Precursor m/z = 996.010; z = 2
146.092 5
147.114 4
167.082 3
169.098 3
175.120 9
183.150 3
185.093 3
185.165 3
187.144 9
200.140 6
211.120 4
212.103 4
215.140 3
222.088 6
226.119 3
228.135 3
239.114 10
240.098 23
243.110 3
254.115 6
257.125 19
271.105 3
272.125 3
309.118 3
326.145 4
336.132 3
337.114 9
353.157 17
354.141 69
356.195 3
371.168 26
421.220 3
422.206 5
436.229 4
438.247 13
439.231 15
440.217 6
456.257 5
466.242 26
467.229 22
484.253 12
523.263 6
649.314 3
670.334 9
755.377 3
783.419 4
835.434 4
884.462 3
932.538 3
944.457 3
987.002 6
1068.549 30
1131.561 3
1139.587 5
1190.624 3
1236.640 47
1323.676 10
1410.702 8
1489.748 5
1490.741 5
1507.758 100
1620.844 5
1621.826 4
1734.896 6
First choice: QQNLPSSPAPSTIFSGGFR
ID confidence: almost certain
Modifications: none
Formula: C88H135N25O28
Calculated mass: 1989.9908 Da
Explained intensity: 83%
Backbone bonds with an ion: 14 of 18
Species: Homo sapiens
Observed mass: 1990.005 Da
Fragment annotation: 175.120 -> y1, 436.229 -> y4, 523.263 -> y5, 670.334 -> y6, 783.419 -> y7, 884.462 -> y8, 1068.549 -> y10, 1139.587 -> y11, 1236.640 -> y12, 1323.676 -> y13, 1410.702 -> y14, 1507.758 -> y15, 1620.844 -> y16, 1734.896 -> y17, 257.125 -> b2, 371.168 -> b3, 484.253 -> b4, 755.377 -> b7, 1489.748 -> y15-H2O, 1490.741 -> y15-NH3, 239.114 -> b2-H2O, 240.098 -> b2-NH3, 353.157 -> b3-H2O, 354.141 -> b3-NH3, 466.242 -> b4-H2O, 467.229 -> b4-NH3, 456.257 -> a4, 987.002 -> precursor-H2O++, 167.082 -> int. PS-H2O, 169.098 -> int. PA, 185.093 -> int. PS, 187.144 -> int. TI-CO, 200.140 -> int. NL-CO, 215.140 -> int. TI, 228.135 -> int. NL, 243.110 -> int. QN, 254.115 -> int. PSS-H2O, 272.125 -> int. PSS, 356.195 -> int. QNL, 440.217 -> int. PSSPA

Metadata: Taxonomy: Homo sapiens. Experimental condition: material: cell line; strain: CAOV3. Digestion of the proteins employed trypsin. Precursor fragmentation: HCD.